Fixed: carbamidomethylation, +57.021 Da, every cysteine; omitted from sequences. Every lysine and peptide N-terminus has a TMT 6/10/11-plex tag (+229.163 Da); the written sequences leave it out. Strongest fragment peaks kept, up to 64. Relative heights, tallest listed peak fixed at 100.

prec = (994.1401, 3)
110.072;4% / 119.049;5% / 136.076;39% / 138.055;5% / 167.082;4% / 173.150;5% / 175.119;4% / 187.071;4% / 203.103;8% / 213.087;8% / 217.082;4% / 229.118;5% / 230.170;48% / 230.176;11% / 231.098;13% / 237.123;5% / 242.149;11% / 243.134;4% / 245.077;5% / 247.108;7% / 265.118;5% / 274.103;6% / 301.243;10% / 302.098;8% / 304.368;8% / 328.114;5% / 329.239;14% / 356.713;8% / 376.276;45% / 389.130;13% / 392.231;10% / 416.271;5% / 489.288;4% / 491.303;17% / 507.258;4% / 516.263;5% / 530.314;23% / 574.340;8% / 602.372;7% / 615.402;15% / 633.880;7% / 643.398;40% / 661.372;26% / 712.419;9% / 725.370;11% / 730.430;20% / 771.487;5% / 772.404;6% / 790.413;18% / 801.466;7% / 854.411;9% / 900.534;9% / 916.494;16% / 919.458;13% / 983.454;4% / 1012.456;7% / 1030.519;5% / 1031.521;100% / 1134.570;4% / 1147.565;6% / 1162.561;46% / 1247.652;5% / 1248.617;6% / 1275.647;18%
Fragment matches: 376.28 [y1+ +K]; 491.30 [y2+ +D]; 725.37 [y4+ +SM(ox)]; 854.41 [y5+ +E]; 983.45 [y6+ +E]; 329.24 [b1+ +V]; 416.27 [b2+ +S]; 530.31 [b3+ +N]; 643.40 [b4+ +I]; 730.43 [b5+ +S]; 801.47 [b6+ +A]; 916.49 [b7+ +D]; 1031.52 [b8+ +D]; 1162.56 [b9+ +M]; 1275.65 [b10+ +L]; 574.34 [y3-CH4SO+]; 661.37 [y4-CH4SO+]; 790.41 [y5-CH4SO+]; 919.46 [y6-CH4SO+]; 1147.57 [y8-CH4SO+]; 1248.62 [y9-CH4SO+]; 712.42 [b5-H2O+]; 301.24 [a1+]; 615.40 [a4+]; 1134.57 [a9+]; 1247.65 [a10+]; 187.07 [internal AD]; 203.10 [internal TE-CO]; 213.09 [internal TE-H2O]; 217.08 [internal TD]; 229.12 [internal DL]; 231.10 [internal TE]; 237.12 [internal YT-CO]; 243.13 [internal LE]; 247.11 [internal YT-H2O]; 265.12 [internal YT]; 274.10 [internal SAD]; 302.10 [internal ADD]; 389.13 [internal SADD]; 136.08 [Imm-Y]; 230.17 [cleaved tag]
Possible sequences:
#1 VSNISADDMLYTETDLEESM(ox)DK (99%)
Formula: C119[13C]8H204N26[15N]2O49S2 | Intensity explained: 82% | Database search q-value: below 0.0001 | Taxon: Homo sapiens | Stretches of unproven order: Y11-L16, S19-M20

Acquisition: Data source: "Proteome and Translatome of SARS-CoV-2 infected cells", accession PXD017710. Sample origin: Homo sapiens. Experimental condition: run type: fraction series; material: cells; fraction: 2. Proteolytic enzyme: trypsin. Instrument: Q Exactive HF (fragmentation by HCD).